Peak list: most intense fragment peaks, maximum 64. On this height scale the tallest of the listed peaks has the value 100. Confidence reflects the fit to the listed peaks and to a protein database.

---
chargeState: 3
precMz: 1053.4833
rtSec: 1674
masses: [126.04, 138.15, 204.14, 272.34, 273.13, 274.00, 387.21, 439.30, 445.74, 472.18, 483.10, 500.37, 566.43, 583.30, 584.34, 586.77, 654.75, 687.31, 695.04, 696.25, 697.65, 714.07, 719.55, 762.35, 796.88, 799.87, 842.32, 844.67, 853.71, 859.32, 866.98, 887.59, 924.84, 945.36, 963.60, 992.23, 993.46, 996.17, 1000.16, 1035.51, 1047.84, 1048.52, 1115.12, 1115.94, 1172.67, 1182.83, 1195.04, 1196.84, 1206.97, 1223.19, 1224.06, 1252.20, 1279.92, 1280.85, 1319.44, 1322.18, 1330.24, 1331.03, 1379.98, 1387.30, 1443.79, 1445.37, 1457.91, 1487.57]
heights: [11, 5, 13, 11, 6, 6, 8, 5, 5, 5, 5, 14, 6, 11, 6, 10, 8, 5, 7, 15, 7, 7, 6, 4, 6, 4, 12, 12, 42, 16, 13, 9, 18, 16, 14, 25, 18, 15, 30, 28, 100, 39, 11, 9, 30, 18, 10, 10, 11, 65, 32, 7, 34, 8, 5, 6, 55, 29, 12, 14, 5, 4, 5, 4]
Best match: ANSNLTLTDTEHENTETDHPSSLQNHPR, probable, 90%
Modified residues: none
Calculated monoisotopic mass: 3157.4297 Da
Matched intensity: 54%
Bonds covered: 13 of 27
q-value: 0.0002
From protein: Teneurin-4 (Tenm4, Q3UHK6)
Protein positions: 148-175
Stretches of unproven order: A1-N2, T8-D9, T10-E11, H12-E13, N14-E16, T17-D18, P20-H26, P27-R28
Matched peaks: 272.34 -> y2, 387.21 -> b4, 500.37 -> b5, 583.30 -> b6-18, 586.77 -> y10(2+), 695.04 -> y12(2+), 714.07 -> b13(2+), 853.71 -> y22(3+), 866.98 -> y15(2+), 924.84 -> y24(3+), 992.23 -> y26(3+), 1000.16 -> y17(2+), 1035.51 -> y9, 1047.84 -> p-18(3+), 1115.12 -> y19(2+), 1172.67 -> y10, 1223.19 -> y21(2+), 1279.92 -> y22(2+), 1330.24 -> y23(2+), 1443.79 -> y25(2+), 1487.57 -> y26(2+)

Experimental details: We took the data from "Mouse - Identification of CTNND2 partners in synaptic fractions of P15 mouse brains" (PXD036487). The sample derives from Mus musculus. The sample: strain: Swiss; material: brain synaptic membrane fraction; time: postnatal day 15. Cleavage enzyme: trypsin. The mass spectrometer used was Orbitrap Fusion, with HCD as the fragmentation method. Expect fragment mass errors of up to 0.5 m/z.